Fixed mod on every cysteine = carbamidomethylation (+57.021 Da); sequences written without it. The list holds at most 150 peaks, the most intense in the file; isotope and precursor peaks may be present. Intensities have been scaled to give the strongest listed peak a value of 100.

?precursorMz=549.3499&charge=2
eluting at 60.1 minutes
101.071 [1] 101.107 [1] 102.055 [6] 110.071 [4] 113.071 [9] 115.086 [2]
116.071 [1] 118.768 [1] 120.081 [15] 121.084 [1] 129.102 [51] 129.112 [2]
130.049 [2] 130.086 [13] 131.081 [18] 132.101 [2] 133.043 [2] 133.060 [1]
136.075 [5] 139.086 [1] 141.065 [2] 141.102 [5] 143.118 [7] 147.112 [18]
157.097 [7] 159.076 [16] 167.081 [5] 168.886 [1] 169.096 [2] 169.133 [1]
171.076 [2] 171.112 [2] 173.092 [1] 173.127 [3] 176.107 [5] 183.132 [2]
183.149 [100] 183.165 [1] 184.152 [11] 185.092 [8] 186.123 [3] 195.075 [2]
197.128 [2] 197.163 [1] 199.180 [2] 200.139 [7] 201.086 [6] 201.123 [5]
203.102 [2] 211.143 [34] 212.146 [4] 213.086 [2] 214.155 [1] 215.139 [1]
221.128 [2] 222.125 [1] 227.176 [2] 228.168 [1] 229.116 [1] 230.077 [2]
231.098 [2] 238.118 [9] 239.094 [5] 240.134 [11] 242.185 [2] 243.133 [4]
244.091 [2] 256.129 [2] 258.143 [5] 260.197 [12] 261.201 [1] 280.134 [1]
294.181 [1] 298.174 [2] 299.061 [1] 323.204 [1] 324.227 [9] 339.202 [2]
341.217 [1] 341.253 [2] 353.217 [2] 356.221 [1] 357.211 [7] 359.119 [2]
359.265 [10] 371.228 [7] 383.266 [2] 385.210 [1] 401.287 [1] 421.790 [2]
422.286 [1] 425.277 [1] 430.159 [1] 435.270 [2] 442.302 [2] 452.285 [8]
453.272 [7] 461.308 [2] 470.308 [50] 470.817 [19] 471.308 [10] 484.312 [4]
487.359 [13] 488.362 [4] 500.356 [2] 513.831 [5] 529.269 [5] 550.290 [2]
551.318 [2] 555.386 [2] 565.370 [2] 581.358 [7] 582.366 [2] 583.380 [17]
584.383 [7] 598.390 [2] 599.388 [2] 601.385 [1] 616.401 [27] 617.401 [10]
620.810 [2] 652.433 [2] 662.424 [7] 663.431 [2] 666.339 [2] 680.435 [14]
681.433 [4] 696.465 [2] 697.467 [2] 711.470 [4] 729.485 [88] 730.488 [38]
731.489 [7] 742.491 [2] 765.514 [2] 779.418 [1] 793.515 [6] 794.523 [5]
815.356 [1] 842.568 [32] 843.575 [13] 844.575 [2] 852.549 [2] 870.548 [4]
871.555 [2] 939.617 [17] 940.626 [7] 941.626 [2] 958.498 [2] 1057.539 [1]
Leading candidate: ASPIIEKVLK
ID confidence: 99%
Close rivals: none close
Calculated monoisotopic mass: 1096.6856 Da; Mass error: -0.3 ppm; Intensity explained: 53%; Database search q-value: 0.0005; Species: Bacillus subtilis; Termini: one end was not made by the enzyme; Order taken from the database: none
Fragment annotation:
729.49  y6
129.10  y1-H2O
470.31  y8^2+
730.49  y6 M+1
842.57  y7
616.40  y5
147.11  y1
131.08  a2
939.62  y8
159.08  b2
680.44  internal PIIEKV
843.58  y7 M+1
130.09  y1-NH3
487.36  y4
260.20  y2
359.27  y3
617.40  y5 M+1
238.12  b3-H2O
324.23  internal PII
371.23  internal IEK
357.21  internal EKV
731.49  y6 M+2
453.27  internal PIIE
940.63  y8 M+1
102.06  imm. E
513.83  y9^2+
484.31  internal IIEK
681.43  internal PIIEKV M+1
488.36  y4 M+1
711.47  y6-H2O
844.58  y7 M+2
298.17  internal SPI
339.20  internal EKV-H2O
598.39  y5-H2O
256.13  b3
941.63  y8 M+2
421.79  y7^2+
353.22  internal IEK-H2O
341.25  y3-H2O
141.07  b2-H2O
242.19  y2-H2O
461.31  y8-H2O^2+
261.20  y2 M+1
101.11  imm. K

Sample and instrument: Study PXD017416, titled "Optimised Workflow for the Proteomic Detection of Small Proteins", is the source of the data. Sample origin: Bacillus subtilis subsp. subtilis str. 168. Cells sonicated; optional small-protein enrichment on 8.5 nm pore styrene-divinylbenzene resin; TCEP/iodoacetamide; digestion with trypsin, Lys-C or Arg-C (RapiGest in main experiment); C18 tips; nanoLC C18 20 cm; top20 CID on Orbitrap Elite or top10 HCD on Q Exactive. Conditions of this sample: strain: 168 trp+; material: cells (intracellular proteins); extract: Lys-C digest; method: Q Exactive, HCD. For digestion, trypsin was used. Ion dissociation was performed by HCD.